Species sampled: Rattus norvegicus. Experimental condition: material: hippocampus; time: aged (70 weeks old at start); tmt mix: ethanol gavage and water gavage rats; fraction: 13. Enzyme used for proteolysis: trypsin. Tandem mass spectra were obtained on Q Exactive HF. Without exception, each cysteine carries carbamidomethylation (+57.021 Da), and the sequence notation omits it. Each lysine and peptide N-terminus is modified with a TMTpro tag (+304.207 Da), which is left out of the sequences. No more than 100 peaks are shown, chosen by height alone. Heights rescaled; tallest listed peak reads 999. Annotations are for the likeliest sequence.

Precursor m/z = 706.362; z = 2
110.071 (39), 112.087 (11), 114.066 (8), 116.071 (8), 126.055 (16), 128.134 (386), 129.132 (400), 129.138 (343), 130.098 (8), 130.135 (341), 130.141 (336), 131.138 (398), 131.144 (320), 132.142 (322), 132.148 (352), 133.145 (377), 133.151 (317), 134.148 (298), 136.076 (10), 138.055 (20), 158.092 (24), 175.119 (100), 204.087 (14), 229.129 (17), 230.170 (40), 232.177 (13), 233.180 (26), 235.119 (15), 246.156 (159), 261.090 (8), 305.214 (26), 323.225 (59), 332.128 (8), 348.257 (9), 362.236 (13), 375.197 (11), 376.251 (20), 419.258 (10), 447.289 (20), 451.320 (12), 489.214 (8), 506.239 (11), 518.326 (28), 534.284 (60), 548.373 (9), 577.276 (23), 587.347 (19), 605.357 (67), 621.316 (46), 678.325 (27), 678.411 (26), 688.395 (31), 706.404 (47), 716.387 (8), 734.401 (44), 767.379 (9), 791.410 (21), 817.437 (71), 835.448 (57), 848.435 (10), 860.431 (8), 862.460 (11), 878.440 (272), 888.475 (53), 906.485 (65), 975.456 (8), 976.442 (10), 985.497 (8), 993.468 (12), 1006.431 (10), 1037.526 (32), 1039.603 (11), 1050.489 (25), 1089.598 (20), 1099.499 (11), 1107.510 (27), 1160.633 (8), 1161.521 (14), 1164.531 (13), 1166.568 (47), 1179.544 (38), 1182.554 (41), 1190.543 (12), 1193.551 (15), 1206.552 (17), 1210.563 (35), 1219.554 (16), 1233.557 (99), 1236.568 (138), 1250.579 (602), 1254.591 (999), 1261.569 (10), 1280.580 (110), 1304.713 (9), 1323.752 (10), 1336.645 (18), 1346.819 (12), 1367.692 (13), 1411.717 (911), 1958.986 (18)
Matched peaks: 175.119 = y1 +R, 246.156 = y2 +A, 375.197 = y3 +E, 506.239 = y4 +M, 577.276 = y5 +A, 678.325 = y6 +T, 791.410 = y7 +I, 878.440 = y8 +S, 993.468 = y9 +D, 1050.489 = y10 +G, 362.236 = b1 +G, 419.258 = b2 +G, 534.284 = b3 +D, 621.316 = b4 +S, 734.401 = b5 +I, 835.448 = b6 +T, 906.485 = b7 +A, 1037.526 = b8 +M, 1166.568 = b9 +E, 158.092 = y1-NH3, 229.129 = y2-NH3, 489.214 = y4-NH3, 860.431 = y8-H2O, 975.456 = y9-H2O, 976.442 = y9-NH3, 716.387 = b5-H2O, 817.437 = b6-H2O, 888.475 = b7-H2O, 706.404 = a5, 1411.717 = prec, 332.128 = AME internal, 112.087 = immonium R-NH3, 305.214 = cleaved tag, 128.134 = reporter, 129.132 = reporter, 129.138 = reporter, 130.135 = reporter, 130.141 = reporter, 131.138 = reporter, 131.144 = reporter, 132.142 = reporter, 132.148 = reporter, 133.145 = reporter, 133.151 = reporter, 134.148 = reporter
Interpretation: GGDSITAMEAR - almost certain
Chemical formula: C51[13C]7H99N15[15N]2O21S; Bond coverage: 10 of 10; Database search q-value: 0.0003; From protein: Neuropilin-2 (Nrp2, O35276); Organism: Rattus norvegicus; Order taken from the database: none